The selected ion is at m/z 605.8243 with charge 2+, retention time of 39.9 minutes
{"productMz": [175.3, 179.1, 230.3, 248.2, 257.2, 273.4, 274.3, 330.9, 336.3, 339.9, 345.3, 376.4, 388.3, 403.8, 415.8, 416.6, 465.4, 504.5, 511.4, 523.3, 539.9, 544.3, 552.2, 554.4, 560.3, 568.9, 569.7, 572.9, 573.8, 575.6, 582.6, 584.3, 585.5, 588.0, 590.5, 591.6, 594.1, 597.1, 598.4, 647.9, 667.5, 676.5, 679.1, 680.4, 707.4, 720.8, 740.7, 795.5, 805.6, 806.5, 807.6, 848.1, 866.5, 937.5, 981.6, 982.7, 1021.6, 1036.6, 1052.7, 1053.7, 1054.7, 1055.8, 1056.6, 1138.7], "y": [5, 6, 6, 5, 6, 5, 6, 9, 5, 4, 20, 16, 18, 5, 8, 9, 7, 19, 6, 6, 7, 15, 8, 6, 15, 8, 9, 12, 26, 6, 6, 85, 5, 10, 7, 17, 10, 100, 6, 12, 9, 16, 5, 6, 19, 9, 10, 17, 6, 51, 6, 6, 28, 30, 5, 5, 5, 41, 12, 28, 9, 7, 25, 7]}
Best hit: [TMT6plex]-DAQYVMVR, probability 99%
PTMs: a TMT 6/10/11-plex tag on the N-terminus | Calculated monoisotopic mass: 1209.6379 Da | Explained intensity: 43% | Backbone bonds with an ion: 7 of 7 | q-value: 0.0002 | Residues the ladder does not order: none
Ion assignments:
597.1	prec-H2O++
806.5	b5
1036.6	b7
937.5	b6
866.5	y7
345.3	b1
707.4	b4
504.5	y4
388.3	a2 or y3-NH3
795.5	y6
544.3	b3
667.5	y5
807.6	b5 isotope
274.3	y2
257.2	y2-NH3
175.3	y1

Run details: Sample: Mus musculus. The sample: strain: Diversity Outbred; material: heart; mixed in run: 10 mice of ages 6, 12 and 18 months, both sexes. Protease used: trypsin. These are CID spectra acquired on Orbitrap Fusion. Fragment tolerance: 0.5 m/z.